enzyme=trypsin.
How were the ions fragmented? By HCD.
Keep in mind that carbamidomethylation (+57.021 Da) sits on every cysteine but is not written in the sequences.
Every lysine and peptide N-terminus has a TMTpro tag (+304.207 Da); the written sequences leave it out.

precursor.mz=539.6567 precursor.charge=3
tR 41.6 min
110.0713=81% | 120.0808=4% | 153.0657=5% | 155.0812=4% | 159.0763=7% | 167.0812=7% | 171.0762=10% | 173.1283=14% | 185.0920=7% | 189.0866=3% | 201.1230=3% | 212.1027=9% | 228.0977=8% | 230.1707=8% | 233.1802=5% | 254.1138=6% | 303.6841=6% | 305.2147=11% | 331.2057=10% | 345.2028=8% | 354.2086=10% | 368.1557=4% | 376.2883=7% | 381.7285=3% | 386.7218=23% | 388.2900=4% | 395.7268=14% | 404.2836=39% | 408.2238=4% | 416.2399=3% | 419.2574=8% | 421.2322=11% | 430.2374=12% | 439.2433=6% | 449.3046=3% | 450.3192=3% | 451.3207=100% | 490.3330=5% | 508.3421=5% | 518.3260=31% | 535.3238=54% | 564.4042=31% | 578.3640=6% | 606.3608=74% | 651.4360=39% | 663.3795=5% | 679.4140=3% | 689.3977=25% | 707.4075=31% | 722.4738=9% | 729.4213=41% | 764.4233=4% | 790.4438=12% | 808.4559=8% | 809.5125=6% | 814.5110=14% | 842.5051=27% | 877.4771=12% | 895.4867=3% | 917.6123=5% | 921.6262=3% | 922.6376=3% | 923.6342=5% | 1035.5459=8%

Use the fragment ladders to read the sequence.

The 3+ precursor ion, m/z 539.6567, has neutral mass 1615.948 Da.

The y series is read from the C-terminus and starts from water plus a proton (19.018):
y1 451.3207: +432.3029 = K(+304.21)
y2 564.4042: +113.0835 = L/I
y3 651.4360: +87.0318 = S
y4 722.4738: +71.0378 = A
y5 809.5125: +87.0387 = S
Gap between the last y ion and the whole peptide (MH+): 807.44 = a stretch of undetermined residues

From the N-terminus, the b series, with one proton (1.007) as its origin:
b1 404.2836: +403.2763 = V with the terminal +304.21
b2 535.3238: +131.0402 = M
b3 606.3608: +71.0370 = A
b4 707.4075: +101.0467 = T
b5 808.4559: +101.0484 = T
b6 895.4867: +87.0308 = S

The matched peptide is VMATTSASLK, calculated mass 1615.946 Da. The steps do not tell L from I, so the letters chosen there are not shown by the ladders.

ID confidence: 0.99
Explained peaks: 159.0763 is int. SA, 171.0762 is int. TS-H2O, 173.1283 is int. SL-CO, 189.0866 is int. TS, 201.1230 is int. SL, 305.2147 is intact tag, 376.2883 is a1, 404.2836 is b1, 451.3207 is y1, 535.3238 is b2, 564.4042 is y2, 578.3640 is a3, 606.3608 is b3, 651.4360 is y3, 679.4140 is a4, 689.3977 is b4-H2O, 707.4075 is b4, 722.4738 is y4, 790.4438 is b5-H2O, 808.4559 is b5, 809.5125 is y5, 877.4771 is b6-H2O, 895.4867 is b6, 1035.5459 is b8-H2O